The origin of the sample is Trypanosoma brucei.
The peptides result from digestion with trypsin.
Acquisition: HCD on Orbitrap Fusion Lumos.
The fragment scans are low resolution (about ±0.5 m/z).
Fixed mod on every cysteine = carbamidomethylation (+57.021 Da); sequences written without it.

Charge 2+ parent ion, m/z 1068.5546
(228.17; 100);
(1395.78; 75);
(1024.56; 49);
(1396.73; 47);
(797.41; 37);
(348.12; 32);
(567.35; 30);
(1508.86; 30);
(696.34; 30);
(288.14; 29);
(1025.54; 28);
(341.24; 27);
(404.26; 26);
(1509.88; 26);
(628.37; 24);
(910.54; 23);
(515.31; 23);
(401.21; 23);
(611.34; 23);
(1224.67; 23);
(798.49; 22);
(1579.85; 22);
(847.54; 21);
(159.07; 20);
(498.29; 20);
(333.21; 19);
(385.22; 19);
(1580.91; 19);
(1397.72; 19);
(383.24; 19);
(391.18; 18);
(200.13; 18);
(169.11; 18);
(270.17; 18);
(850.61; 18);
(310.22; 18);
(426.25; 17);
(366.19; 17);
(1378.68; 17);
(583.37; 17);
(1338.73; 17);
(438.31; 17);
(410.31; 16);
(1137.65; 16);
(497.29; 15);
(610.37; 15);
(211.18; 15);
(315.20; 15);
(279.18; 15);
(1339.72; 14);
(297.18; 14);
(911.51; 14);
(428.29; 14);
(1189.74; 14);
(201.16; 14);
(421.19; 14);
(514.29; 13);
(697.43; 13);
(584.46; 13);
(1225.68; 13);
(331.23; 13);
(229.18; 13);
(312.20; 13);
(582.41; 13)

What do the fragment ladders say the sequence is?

From precursor m/z 1068.5546 and charge 2+, the neutral mass comes to 2135.095 Da.

y series read C-terminus first; origin at water plus a proton (19.018):
y2 310.22: +291.20 = a gap that may be C(+57.02) + M, or K/Q + Y (this step gives no order)
y3 438.31: +128.09 = K/Q
y4 567.35: +129.04 = E
y5 696.34: +128.99 = E
y6 797.41: +101.07 = T
y7 910.54: +113.13 = L/I
y8 1024.56: +114.02 = N
y9 1137.65: +113.09 = L/I
y10 1224.67: +87.02 = S
y11 1338.73: +114.06 = N
y12 1395.78: +57.05 = G
y13 1508.86: +113.08 = L/I
y14 1579.85: +70.99 = A
The whole peptide (MH+) lies 556.25 above the last y ion, matching a gap, left open

Reading the b ions from the N-terminus, with a proton (1.007) as the start:
b2 228.17: +227.16 = a gap that may be A + R, or K/Q + V, or L/I + N (this step gives no order)
b3 341.24: +113.07 = L/I
b4 428.29: +87.05 = S
b6 628.37: +200.08 = a gap that may be A + E, or L/I + S, or T + V (this step gives no order)
b8 798.49: +170.12 = a gap that may be A + V, or G + L/I (this step gives no order)

Joining the ladders at b 428.29 and y 1579.85: 128.97 = E

Partial sequence: [227.16 Da]LSEALGNSLNLTEE(K/Q)[291.20 Da]. Leu and Ile weigh the same, so both are written L.

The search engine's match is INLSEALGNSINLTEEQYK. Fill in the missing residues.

IN accounts for the 227.16 gap (calc. 227.127).
YK accounts for the 291.20 gap (calc. 291.158).
Whole peptide: calculated 2135.075 Da, measured 2135.095.

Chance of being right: 99%
Fragment assignments: 200.13 a2; 211.18 b2-NH3; 228.17 b2; 310.22 y2; 341.24 b3; 410.31 b4-H2O; 421.19 y3-NH3; 428.29 b4; 438.31 y3; 567.35 y4; 610.37 b6-H2O; 611.34 b6-NH3; 628.37 b6; 696.34 y5; 697.43 y5 isotope; 797.41 y6; 798.49 b8; 910.54 y7; 911.51 y7 isotope; 1024.56 y8; 1025.54 y8 isotope; 1137.65 y9; 1224.67 y10; 1225.68 y10 isotope; 1338.73 y11; 1378.68 y12-NH3; 1395.78 y12; 1396.73 y12 isotope; 1508.86 y13; 1509.88 y13 isotope; 1579.85 y14; 1580.91 y14 isotope